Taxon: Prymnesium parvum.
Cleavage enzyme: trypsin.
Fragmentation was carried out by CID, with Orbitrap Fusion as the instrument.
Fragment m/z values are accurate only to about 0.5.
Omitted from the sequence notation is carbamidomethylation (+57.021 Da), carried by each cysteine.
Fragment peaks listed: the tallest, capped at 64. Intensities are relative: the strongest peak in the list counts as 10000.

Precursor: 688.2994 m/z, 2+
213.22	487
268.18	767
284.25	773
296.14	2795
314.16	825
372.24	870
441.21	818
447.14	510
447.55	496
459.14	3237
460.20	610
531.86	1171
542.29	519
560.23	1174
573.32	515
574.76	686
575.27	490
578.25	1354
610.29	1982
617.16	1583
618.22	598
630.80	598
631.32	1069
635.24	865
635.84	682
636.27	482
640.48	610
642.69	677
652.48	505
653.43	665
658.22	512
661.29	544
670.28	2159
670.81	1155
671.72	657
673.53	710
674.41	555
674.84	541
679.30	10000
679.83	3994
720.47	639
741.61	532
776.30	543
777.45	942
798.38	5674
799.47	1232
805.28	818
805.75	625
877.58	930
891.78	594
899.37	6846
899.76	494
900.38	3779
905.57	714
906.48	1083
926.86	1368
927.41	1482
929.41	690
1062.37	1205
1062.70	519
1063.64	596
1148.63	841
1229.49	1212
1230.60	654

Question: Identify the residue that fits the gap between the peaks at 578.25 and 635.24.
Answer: Taking the difference yields 56.99, in agreement with glycine (G), residue mass 57.02.

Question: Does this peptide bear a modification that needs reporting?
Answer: Yes: formylation on the N-terminus.

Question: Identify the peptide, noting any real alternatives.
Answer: [Formyl]-SPTYTGMYYHK - 0.90

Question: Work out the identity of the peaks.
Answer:
b2	213.22
y2	284.25
b3-18	296.14
b3	314.16
y7-18^2	441.21
y3	447.14
b4-18	459.14
y8^2	531.86
b5-18	560.23
b5	578.25
y4	610.29
b6-18	617.16
b6-18 M+1	618.22
y10^2	630.80
b6	635.24
precursor-18^2	679.30
y6	798.38
y6 M+1	799.47
y7	899.37
b8	929.41
y8	1062.37
b10	1229.49
b10 M+1	1230.60

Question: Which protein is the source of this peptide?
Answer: Uncharacterized protein (AB1Y20_001295, A0AB34K7E0), residues 269 to 279.

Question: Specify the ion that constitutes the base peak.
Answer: The peak at m/z 679.30 is precursor-18^2: the whole peptide after loss of water.

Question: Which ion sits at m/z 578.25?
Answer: That peak, m/z 578.25, is b5: the first 5 residues (SPTYT), charge 1+.